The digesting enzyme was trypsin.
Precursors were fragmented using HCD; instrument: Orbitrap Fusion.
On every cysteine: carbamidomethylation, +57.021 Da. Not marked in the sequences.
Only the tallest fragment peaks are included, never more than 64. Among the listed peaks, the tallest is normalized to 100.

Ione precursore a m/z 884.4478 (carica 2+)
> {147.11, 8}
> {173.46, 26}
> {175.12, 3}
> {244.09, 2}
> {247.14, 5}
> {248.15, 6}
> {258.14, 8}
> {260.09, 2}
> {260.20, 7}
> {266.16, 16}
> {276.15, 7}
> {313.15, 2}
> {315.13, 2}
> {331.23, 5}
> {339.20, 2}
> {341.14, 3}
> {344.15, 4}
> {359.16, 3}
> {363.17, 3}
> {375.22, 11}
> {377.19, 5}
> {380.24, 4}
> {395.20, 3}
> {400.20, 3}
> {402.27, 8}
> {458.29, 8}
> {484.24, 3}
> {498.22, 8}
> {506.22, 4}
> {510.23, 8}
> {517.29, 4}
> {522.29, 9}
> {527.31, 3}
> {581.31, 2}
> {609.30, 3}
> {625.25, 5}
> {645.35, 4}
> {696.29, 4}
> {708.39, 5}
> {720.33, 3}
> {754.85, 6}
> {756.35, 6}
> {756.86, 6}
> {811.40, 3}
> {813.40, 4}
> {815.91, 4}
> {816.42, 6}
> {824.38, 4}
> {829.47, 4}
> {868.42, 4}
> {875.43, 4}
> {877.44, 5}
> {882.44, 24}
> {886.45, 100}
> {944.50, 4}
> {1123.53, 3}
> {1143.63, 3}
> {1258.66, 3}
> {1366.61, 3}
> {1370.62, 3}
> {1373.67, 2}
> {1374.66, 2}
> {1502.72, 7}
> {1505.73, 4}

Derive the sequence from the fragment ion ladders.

Charge 2+ and m/z 884.4478 put the neutral mass of the precursor at 1766.881 Da.

y ladder as read from the C-terminus, with water plus a proton (19.018) as the base:
y1 147.11: +128.09 = K
y2 260.20: +113.09 = L/I
y3 331.23: +71.03 = A
y4 402.27: +71.04 = A
y5 517.29: +115.02 = D
y6 645.35: +128.06 = Q
y8 829.47: +184.12 = tentatively A + L/I, order unknown
y9 944.50: +115.03 = D
y11 1143.63: +199.13 = tentatively A + K, order unknown
y12 1258.66: +115.03 = D
y13 1373.67: +115.01 = D
y14 1502.72: +129.05 = E
Step from the last y ion to MH+: 265.17 = tentatively H + K, order unknown

b series, reading in from the N-terminus, initial value a proton (1.007):
b2 266.16: +265.15 = tentatively H + K, order unknown
b3 395.20: +129.04 = E
b4 510.23: +115.03 = D
b5 625.25: +115.02 = D
b6 696.29: +71.04 = A
b7 824.38: +128.09 = K
b? 1123.53: +299.15 = tentatively L/I + W, order unknown
b? 1366.61: +243.08 = tentatively D + Q, or E + N, order unknown

From these steps alone: <gap 265.15>EDDAKD<gap 184.12>QDAALK. L stands for leucine or isoleucine, which have the same mass.

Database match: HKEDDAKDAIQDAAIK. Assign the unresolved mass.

- HK: calculated 265.154, observed 265.15
- AI: calculated 184.121, observed 184.12
Peptide mass: 1766.880 Da (calculated).

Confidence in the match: 99%
Fragment assignments:
y1	147.11
b2-H2O	248.15
y2	260.20
b2	266.16
QDA internal	315.13
y3	331.23
b3-H2O	377.19
b3	395.20
y4	402.27
b4	510.23
y5	517.29
b5	625.25
y6	645.35
b6	696.29
b14++	754.85
y15++	815.91
y15++ iso1	816.42
b7	824.38
y8	829.47
prec-H2O++	875.43
y9	944.50
b10	1123.53
y11	1143.63
y12	1258.66
b12	1366.61
y13	1373.67
y14	1502.72